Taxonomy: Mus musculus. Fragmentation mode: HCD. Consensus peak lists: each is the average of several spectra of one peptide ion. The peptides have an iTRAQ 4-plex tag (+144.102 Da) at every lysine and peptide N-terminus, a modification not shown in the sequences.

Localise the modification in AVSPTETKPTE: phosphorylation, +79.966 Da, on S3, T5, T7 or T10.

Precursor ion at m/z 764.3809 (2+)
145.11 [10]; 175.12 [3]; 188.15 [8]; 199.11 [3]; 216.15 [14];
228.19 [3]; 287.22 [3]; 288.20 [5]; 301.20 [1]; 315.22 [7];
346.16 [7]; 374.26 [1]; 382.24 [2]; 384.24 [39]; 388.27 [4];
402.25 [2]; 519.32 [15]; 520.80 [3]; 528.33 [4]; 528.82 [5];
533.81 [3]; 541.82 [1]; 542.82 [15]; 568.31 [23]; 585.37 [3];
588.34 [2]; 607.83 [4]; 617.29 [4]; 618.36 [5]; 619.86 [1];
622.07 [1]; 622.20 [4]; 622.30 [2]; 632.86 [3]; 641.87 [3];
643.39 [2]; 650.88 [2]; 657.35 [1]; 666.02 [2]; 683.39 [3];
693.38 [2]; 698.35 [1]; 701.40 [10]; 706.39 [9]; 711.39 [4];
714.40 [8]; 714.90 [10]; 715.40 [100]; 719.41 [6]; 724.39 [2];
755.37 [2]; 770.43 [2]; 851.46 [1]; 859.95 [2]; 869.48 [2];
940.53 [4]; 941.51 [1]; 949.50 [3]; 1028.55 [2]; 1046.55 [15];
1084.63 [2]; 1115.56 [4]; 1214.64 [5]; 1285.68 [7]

S3, not T5, is consistent with y7 at 949.50 and y8 at 1046.55. The modification must be on S3, not on T7, to fit y5 at 719.41, y7 at 949.50 and y8 at 1046.55. Checked against y3 at 346.16, y5 at 719.41 and y8 at 1046.55: S3 fits, no fit for T10. S3 is the modified position, so the peptide reads AVS(ph)PTETKPTE.

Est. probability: 0.99
Peaks accounted for: 145.11: cleaved tag, 188.15: a1, 199.11: int. PT, 216.15: b1, 287.22: a2, 315.22: b2, 346.16: y3, 374.26: int. TK, 384.24: b3-H3PO4, 542.82: b8-H3PO4++, 607.83: y10-H3PO4++, 618.36: y4, 641.87: b10-H3PO4++, 701.40: y5-H2O, 711.39: b6-H3PO4, 715.40: prec-H3PO4++, 719.41: y5, 755.37: prec-H2O++, 949.50: y7, 1028.55: y8-H2O, 1046.55: y8, 1084.63: b8-H3PO4, 1115.56: y9-H3PO4, 1214.64: y10-H3PO4